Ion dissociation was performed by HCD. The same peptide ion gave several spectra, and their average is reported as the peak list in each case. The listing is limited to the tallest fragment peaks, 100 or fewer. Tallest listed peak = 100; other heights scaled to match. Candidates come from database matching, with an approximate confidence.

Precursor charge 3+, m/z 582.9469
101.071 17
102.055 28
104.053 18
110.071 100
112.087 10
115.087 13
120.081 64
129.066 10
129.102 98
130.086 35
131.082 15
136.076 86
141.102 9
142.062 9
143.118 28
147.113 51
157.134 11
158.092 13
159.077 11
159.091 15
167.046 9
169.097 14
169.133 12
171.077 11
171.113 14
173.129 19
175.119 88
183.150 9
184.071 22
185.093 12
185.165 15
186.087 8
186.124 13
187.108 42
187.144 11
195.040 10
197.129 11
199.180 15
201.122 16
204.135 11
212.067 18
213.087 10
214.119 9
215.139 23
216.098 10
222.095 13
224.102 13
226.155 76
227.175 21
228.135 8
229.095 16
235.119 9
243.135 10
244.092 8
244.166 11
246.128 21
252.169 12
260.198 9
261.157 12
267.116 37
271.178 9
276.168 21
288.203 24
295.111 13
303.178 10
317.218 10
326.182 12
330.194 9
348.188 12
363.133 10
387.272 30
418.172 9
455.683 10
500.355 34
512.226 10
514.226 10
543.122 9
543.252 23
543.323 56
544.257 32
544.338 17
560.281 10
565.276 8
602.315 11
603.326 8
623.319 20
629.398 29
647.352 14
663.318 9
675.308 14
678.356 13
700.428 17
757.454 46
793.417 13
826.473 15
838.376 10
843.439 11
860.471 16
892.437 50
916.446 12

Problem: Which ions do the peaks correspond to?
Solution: 102.055 [Imm-E], 112.087 [Imm-R-NH3], 158.092 [y1-NH3], 175.119 [y1], 212.067 [b2-NH3], 229.095 [b2], 271.178 [y2-NH3], 288.203 [y2], 387.272 [y3], 500.355 [y4], 629.398 [y5], 700.428 [y6], 757.454 [y7]

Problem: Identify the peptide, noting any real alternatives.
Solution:
* NNESC(cam)PKC(cam)GAELVIR 0.99

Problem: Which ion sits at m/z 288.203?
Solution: Identity of m/z 288.203: y2 - the last 2 residues (IR), charge 1+.